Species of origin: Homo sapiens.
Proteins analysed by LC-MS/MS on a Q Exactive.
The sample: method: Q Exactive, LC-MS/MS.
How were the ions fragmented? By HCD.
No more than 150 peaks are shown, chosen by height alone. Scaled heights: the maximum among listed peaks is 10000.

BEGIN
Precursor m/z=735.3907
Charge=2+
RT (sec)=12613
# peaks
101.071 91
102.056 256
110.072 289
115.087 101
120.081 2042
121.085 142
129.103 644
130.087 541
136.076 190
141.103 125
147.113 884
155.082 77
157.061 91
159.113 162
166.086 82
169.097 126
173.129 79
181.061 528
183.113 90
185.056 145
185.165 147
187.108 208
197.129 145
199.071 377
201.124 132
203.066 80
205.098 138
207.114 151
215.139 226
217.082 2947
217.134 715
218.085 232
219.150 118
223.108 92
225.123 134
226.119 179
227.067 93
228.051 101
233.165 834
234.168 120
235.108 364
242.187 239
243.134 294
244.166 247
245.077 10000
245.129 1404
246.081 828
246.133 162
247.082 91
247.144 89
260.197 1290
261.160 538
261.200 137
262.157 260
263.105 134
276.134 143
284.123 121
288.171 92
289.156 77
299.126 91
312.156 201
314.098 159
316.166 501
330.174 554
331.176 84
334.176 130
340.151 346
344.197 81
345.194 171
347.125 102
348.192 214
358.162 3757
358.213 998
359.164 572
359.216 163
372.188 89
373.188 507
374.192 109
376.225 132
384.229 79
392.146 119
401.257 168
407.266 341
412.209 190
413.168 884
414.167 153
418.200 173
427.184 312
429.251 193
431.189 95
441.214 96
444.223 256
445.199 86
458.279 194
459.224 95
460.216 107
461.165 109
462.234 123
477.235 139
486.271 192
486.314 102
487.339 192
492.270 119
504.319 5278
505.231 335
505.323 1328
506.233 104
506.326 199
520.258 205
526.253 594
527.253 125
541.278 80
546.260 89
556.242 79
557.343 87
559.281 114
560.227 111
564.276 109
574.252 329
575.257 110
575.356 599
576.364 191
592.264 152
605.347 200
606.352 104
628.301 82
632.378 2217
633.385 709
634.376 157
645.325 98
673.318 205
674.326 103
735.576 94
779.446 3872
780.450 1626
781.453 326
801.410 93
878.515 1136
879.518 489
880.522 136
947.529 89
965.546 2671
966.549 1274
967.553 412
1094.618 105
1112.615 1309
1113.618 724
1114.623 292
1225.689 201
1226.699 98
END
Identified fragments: 102.056 imm E, 120.081 imm F, 121.085 imm F isotope, 129.103 y1-H2O, 130.087 y1-NH3, 141.103 internal-AP-CO, 147.113 y1, 159.113 internal-SV-CO, 169.097 internal-AP, 187.108 internal-SV, 205.098 internal-FG, 207.114 internal-FS-CO, 215.139 internal-EL-CO, 217.082 a2, 217.134 internal-PF-CO, 218.085 a2 isotope, 219.150 internal-VF-CO, 225.123 internal-EL-H2O, 226.119 internal-GAP, 227.067 b2-H2O, 233.165 internal-LF-CO, 234.168 internal-LF-CO isotope, 235.108 internal-FS, 242.187 y2-H2O, 243.134 internal-EL, 245.077 b2, 245.129 internal-PF, 246.081 b2 isotope, 246.133 internal-PF isotope, 247.082 b2 2nd isotope, 247.144 internal-VF, 260.197 y2, 261.160 internal-LF, 261.200 y2 isotope, 276.134 internal-FGA, 316.166 internal-APF, 334.176 internal-FSV, 340.151 b3-H2O, 348.192 internal-LFS, 358.162 b3, 358.213 internal-PFL, 359.164 b3 isotope, 359.216 internal-PFL isotope, 373.188 internal-FGAP, 374.192 internal-FGAP isotope, 407.266 y3, 429.251 internal-APFL, 477.235 a4, 504.319 y4, 505.231 b4, 505.323 y4 isotope, 506.233 b4 isotope, 506.326 y4 2nd isotope, 574.252 b5-H2O, 575.257 b5-H2O isotope, 575.356 y5, 576.364 y5 isotope, 592.264 b5, 632.378 y6, 633.385 y6 isotope, 673.318 b6-H2O, 674.326 b6-H2O isotope, 779.446 y7, 780.450 y7 isotope, 781.453 y7 2nd isotope, 878.515 y8, 879.518 y8 isotope, 880.522 y8 2nd isotope, 947.529 y9-H2O, 965.546 y9, 966.549 y9 isotope, 967.553 y9 2nd isotope, 1112.615 y10, 1113.618 y10 isotope, 1114.623 y10 2nd isotope
Plausible peptides:
#1 DELFSVFGAPFLK (0.99)
Modified residues: none; Monoisotopic mass: 1468.7602 Da; Error: +4.5 ppm; Share of listed intensity explained: 83%; Protein match: Liver carboxylesterase 1 (CES1, P23141); Taxon: Homo sapiens